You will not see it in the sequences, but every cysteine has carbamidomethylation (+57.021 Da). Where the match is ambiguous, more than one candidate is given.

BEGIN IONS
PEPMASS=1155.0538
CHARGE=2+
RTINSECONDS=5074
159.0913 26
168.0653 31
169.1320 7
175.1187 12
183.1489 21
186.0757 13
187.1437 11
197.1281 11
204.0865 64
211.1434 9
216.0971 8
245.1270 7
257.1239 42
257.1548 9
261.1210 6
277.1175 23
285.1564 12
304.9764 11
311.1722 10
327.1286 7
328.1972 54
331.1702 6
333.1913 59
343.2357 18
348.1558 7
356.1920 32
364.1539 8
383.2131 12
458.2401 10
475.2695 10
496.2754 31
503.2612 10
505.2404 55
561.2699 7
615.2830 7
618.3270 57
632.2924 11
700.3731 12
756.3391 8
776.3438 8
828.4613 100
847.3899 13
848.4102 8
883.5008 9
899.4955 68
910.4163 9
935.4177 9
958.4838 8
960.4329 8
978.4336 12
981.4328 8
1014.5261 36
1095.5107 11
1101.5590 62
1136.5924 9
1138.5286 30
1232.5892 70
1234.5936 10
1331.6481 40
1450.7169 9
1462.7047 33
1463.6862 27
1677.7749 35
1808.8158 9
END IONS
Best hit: AAGGVFESQMVMSDAPILGDWK (0.99)
Modifications: none
Elemental formula: C102H157N25O32S2
Theoretical neutral mass: 2308.0868 Da
Error: +2.7 ppm
Share of listed intensity explained: 66%
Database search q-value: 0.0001
Protein: CD109 antigen (DPMN_116580, A0A9D4QU28)
Location: 255-276
Neutral mass: 2308.093 Da
Interpreted peaks: 159.0913 -> imm(W); 183.1489 -> int(PI-CO); 211.1434 -> int(PI); 216.0971 -> int(SQ); 257.1239 -> b4; 277.1175 -> int(FE); 285.1564 -> int(AGGV); 328.1972 -> a5; 333.1913 -> y2; 356.1920 -> b5; 496.2754 -> int(PILGD); 503.2612 -> b6; 505.2404 -> y4; 618.3270 -> y5; 828.4613 -> y7; 847.3899 -> b9; 899.4955 -> y8; 960.4329 -> b10-H2O; 978.4336 -> b10; 1014.5261 -> y9; 1101.5590 -> y10; 1232.5892 -> y11; 1331.6481 -> y12; 1462.7047 -> y13; 1677.7749 -> y15

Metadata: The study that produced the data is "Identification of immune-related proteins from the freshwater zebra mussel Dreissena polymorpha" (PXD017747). Sample origin: Dreissena polymorpha. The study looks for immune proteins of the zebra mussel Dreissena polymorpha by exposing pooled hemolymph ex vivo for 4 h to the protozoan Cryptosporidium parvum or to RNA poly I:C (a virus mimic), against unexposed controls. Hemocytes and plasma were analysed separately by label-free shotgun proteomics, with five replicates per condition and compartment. The digest was prepared with trypsin. Instrument used: Q Exactive HF.